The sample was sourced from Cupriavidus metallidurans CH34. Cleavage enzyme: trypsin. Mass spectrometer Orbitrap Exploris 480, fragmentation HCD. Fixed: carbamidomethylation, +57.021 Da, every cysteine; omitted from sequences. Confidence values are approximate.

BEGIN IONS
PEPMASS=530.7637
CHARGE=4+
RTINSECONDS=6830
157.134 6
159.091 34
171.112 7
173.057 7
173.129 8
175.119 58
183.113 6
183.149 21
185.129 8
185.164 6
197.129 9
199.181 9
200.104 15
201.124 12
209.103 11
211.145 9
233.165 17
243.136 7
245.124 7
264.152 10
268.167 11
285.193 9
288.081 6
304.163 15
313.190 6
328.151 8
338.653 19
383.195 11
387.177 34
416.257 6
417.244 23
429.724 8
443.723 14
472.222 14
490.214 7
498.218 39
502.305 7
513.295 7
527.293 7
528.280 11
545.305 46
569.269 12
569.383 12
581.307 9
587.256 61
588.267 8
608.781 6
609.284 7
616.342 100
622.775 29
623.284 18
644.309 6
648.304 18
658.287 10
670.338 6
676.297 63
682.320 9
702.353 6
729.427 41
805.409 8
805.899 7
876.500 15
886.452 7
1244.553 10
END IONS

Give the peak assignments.
- 157.134: internal-LA-CO
- 159.091: imm. W
- 171.112: internal-LG
- 173.057: internal-GD
- 175.119: y1
- 183.149: internal-PL-CO
- 185.129: internal-LA
- 200.104: internal-AQ
- 209.103: b2
- 211.145: internal-PL
- 243.136: internal-LE
- 264.152: y4-H2O^2
- 268.167: internal-PLG
- 288.081: internal-GDD
- 304.163: y2
- 313.190: internal-LAQ
- 328.151: b3-H2O
- 338.653: b6^2
- 383.195: internal-PLGD
- 387.177: b7^2
- 417.244: y3
- 443.723: b8^2
- 472.222: b9^2
- 490.214: b5
- 498.218: internal-PLGDD
- 527.293: y4-H2O
- 528.280: y4-NH3
- 545.305: y4
- 587.256: b11^2
- 609.284: y11-NH3^2
- 616.342: y5
- 622.775: b12^2
- 648.304: a6
- 658.287: b6-H2O
- 676.297: b6
- 729.427: y6
- 876.500: y7
- 1244.553: b12

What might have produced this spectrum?
HAHSGWPLGDDAFLAQLER (0.99)

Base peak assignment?
You are looking at y5 at m/z 616.342, which corresponds to the last 5 residues (AQLER), charge 1+.